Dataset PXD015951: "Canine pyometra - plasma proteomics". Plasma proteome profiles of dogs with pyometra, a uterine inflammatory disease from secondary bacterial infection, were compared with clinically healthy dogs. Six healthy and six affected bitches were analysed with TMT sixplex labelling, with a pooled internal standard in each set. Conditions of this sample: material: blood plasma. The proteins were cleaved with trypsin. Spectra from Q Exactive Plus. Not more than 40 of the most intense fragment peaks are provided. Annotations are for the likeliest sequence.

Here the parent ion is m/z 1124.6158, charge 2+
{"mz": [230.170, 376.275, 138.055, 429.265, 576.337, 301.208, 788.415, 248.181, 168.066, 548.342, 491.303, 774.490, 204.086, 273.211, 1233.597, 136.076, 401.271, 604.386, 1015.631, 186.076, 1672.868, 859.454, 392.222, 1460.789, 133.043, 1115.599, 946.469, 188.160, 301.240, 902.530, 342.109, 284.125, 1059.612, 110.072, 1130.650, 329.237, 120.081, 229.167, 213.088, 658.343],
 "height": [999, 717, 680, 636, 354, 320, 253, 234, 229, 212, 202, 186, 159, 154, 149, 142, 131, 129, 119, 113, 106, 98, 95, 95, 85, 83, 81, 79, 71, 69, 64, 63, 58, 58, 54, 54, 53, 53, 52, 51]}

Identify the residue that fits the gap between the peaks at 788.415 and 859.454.
gap=71.039; residue=alanine (A); residue mass=71.037

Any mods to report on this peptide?
Yes, the peptide carries a TMT 6/10/11-plex tag on the N-terminus and a TMT 6/10/11-plex tag on K17.

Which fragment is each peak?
[(376.275, "y1"), (491.303, "y2"), (604.386, "y3"), (774.490, "y5"), (1015.631, "y7"), (1130.650, "y8"), (1460.789, "y12"), (1672.868, "y14"), (301.208, "b1"), (429.265, "b2"), (576.337, "b3"), (788.415, "b5"), (859.454, "b6"), (946.469, "b7"), (1233.597, "b10"), (273.211, "a1"), (401.271, "a2"), (548.342, "a3"), (1115.599, "prec-18^2+"), (213.088, "int(PD)"), (284.125, "int(PDA)"), (120.081, "immonium F"), (230.170, "tag ion")]

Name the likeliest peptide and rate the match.
(+229.16)-AQFPDASATDLQGLIDK(+229.16) - high

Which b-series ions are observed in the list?
b1, b2, b3, b5, b6, b7 and b10.

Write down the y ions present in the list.
y1, y2, y3, y5, y7, y8, y12 and y14.

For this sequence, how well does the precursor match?
The deviation from the calculated m/z of 1124.6149 is +0.8 ppm.

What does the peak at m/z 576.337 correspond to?
m/z: 576.337 | Ion: b3 | Description: the first 3 residues (AQF), charge 1+